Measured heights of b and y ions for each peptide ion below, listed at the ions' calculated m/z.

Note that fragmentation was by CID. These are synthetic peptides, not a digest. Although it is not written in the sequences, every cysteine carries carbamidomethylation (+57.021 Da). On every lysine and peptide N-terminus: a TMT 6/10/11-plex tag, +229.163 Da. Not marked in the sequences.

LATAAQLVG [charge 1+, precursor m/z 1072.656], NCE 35
<p m="343.254" h="3"/> [b1] <p m="414.291" h="5"/> [b2] <p m="515.339" h="8"/> [b3] <p m="558.325" h="1"/> [y6] <p m="586.376" h="11"/> [b4] <p m="657.413" h="18"/> [b5]
<p m="785.472" h="50"/> [b6] <p m="898.556" h="77"/> [b7] <p m="997.624" h="100"/> [b8]

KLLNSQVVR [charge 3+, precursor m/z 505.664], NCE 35
<p m="175.119" h="13"/> [y1] <p m="274.187" h="1"/> [y2] <p m="294.677" h="12"/> [y5²⁺] <p m="350.760" h="22"/> [b2²⁺] <p m="373.256" h="1"/> [y3] <p m="407.302" h="23"/> [b3²⁺]
<p m="408.240" h="2"/> [y7²⁺] <p m="464.323" h="19"/> [b4²⁺] <p m="571.869" h="76"/> [b6²⁺] <p m="587.428" h="1"/> [b1] <p m="588.346" h="7"/> [y5] <p m="621.403" h="100"/> [b7²⁺]
<p m="670.937" h="43"/> [b8²⁺] <p m="700.512" h="1"/> [b2] <p m="702.389" h="16"/> [y6] <p m="815.473" h="6"/> [y7] <p m="928.557" h="6"/> [y8]

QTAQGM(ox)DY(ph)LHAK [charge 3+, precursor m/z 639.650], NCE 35
<p m="188.642" h="1"/> [y1²⁺] <p m="292.690" h="36"/> [y3²⁺] <p m="349.232" h="5"/> [y4²⁺] <p m="358.229" h="12"/> [b1] <p m="376.276" h="55"/> [y1] <p m="447.313" h="84"/> [y2]
<p m="459.276" h="10"/> [b2] <p m="470.746" h="37"/> [y5²⁺] <p m="528.260" h="11"/> [y6²⁺] <p m="530.314" h="14"/> [b3] <p m="584.372" h="66"/> [y3] <p m="601.778" h="20"/> [y7²⁺]
<p m="630.288" h="100"/> [y8²⁺] <p m="658.372" h="23"/> [b4] <p m="694.318" h="3"/> [y9²⁺] <p m="697.456" h="12"/> [y4] <p m="715.394" h="12"/> [b5] <p m="729.836" h="8"/> [y10²⁺]
<p m="735.818" h="40"/> [b10²⁺] <p m="771.336" h="22"/> [b11²⁺] <p m="780.360" h="14"/> [y11²⁺] <p m="862.429" h="12"/> [b6] <p m="940.485" h="2"/> [y5] <p m="977.456" h="14"/> [b7]
<p m="1055.512" h="2"/> [y6] <p m="1202.548" h="1"/> [y7] <p m="1220.486" h="5"/> [b8] <p m="1333.570" h="11"/> [b9]

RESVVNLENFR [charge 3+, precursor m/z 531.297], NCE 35
<p m="175.119" h="12"/> [y1] <p m="193.639" h="7"/> [b1²⁺] <p m="258.161" h="14"/> [b2²⁺] <p m="301.677" h="23"/> [b3²⁺] <p m="322.187" h="12"/> [y2] <p m="339.682" h="3"/> [y5²⁺]
<p m="351.211" h="21"/> [b4²⁺] <p m="396.704" h="3"/> [y6²⁺] <p m="400.745" h="40"/> [b5²⁺] <p m="436.230" h="61"/> [y3] <p m="457.766" h="65"/> [b6²⁺] <p m="514.309" h="47"/> [b7²⁺]
<p m="515.314" h="14"/> [b2] <p m="565.273" h="71"/> [y4] <p m="578.830" h="98"/> [b8²⁺] <p m="602.346" h="4"/> [b3] <p m="603.809" h="3"/> [y10²⁺] <p m="635.851" h="100"/> [b9²⁺]
<p m="678.357" h="41"/> [y5] <p m="701.414" h="17"/> [b4] <p m="709.385" h="24"/> [b10²⁺] <p m="792.400" h="53"/> [y6] <p m="800.483" h="10"/> [b5] <p m="891.468" h="12"/> [y7]
<p m="914.526" h="6"/> [b6] <p m="990.537" h="5"/> [y8] <p m="1077.569" h="5"/> [y9]